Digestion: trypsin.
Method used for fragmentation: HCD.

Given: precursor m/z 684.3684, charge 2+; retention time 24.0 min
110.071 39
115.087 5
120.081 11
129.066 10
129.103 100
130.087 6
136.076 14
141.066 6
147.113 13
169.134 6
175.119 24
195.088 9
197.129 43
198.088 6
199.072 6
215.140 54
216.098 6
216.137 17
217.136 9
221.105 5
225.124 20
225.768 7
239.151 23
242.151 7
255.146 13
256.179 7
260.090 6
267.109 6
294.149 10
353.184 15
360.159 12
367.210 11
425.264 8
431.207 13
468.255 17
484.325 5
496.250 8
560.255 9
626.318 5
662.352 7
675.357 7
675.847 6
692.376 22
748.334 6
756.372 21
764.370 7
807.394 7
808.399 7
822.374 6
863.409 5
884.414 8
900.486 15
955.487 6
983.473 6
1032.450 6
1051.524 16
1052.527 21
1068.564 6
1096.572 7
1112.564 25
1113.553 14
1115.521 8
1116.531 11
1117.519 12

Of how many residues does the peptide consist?
12 amino acid residues.

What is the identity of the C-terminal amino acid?
R, arginine.

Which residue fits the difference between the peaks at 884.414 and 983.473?
With a residue mass of 99.068, valine (V) matches the gap of 99.059.

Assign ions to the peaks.
y1+ +R = 175.119, y4+ +VLP = 484.325, y8+ = 900.486, y10+ +PD = 1112.564, b2+ +VR = 256.179, b4+ +PD = 468.255, b6+ +GT = 626.318, b8+ +EE = 884.414, b9+ +V = 983.473, b10+ +L = 1096.572, y2-NH3+ = 255.146, b2-NH3+ = 239.151, a9+ = 955.487, a10+ = 1068.564, p-H2O++ = 675.357, p-NH3++ = 675.847

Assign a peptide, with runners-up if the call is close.
VRPDGTEEVLPR
How sure: very high, 99%
Runners-up: none